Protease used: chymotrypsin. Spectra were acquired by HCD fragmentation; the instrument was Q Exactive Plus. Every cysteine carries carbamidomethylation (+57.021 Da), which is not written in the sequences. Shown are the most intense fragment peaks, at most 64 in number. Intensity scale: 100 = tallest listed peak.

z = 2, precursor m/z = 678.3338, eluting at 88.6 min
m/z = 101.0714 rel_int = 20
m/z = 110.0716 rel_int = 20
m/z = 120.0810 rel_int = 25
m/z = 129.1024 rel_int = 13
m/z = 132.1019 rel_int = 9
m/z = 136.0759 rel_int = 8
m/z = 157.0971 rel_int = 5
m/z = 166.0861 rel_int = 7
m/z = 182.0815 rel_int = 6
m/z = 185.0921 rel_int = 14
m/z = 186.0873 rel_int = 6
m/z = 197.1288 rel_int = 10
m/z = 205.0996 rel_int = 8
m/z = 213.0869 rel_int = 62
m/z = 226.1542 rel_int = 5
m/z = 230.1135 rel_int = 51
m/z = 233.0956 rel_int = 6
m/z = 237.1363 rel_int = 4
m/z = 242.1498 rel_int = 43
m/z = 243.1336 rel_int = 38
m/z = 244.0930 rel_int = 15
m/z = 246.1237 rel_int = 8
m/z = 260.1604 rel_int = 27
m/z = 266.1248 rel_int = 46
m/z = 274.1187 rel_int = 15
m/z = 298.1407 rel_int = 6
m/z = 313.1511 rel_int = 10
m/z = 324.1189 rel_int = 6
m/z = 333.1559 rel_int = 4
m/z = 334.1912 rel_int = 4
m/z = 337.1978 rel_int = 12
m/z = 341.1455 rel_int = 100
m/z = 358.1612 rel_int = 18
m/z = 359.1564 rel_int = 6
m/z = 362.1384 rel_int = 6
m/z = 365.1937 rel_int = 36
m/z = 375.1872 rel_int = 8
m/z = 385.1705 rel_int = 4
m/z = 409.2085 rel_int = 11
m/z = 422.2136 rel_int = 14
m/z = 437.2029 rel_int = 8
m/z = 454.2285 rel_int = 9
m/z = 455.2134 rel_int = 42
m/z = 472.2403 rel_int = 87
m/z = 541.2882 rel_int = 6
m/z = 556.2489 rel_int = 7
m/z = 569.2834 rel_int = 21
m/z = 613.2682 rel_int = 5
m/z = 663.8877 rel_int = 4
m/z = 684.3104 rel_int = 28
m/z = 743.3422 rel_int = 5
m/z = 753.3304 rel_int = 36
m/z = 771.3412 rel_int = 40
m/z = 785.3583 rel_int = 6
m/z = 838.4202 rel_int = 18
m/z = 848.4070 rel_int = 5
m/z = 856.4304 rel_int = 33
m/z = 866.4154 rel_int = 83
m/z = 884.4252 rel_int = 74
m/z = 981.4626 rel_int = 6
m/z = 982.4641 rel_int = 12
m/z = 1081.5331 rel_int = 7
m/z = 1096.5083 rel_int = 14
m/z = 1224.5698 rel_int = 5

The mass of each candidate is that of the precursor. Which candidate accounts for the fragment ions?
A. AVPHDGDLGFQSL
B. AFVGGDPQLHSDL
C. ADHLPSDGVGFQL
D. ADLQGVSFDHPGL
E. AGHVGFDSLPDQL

E, sequence AGHVGFDSLPDQL.

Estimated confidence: 99%
Fragment assignments: a2 = 101.0714, imm. H = 110.0716, imm. F = 120.0810, int VG-CO = 129.1024, y1 = 132.1019, int VG = 157.0971, int PD-CO = 185.0921, int PD = 213.0869, int HV = 237.1363, y2-H2O = 242.1498, y2-NH3 = 243.1336, int DQ = 244.0930, y2 = 260.1604, b3 = 266.1248, a4 = 337.1978, int PDQ = 341.1455, y3-NH3 = 358.1612, b4 = 365.1937, y3 = 375.1872, b5 = 422.2136, y4-H2O = 454.2285, y4-NH3 = 455.2134, y4 = 472.2403, a6 = 541.2882, b6 = 569.2834, b7 = 684.3104, a8 = 743.3422, b8-H2O = 753.3304, b8 = 771.3412, a9 = 856.4304, b9-H2O = 866.4154, b9 = 884.4252, b11 = 1096.5083, b12 = 1224.5698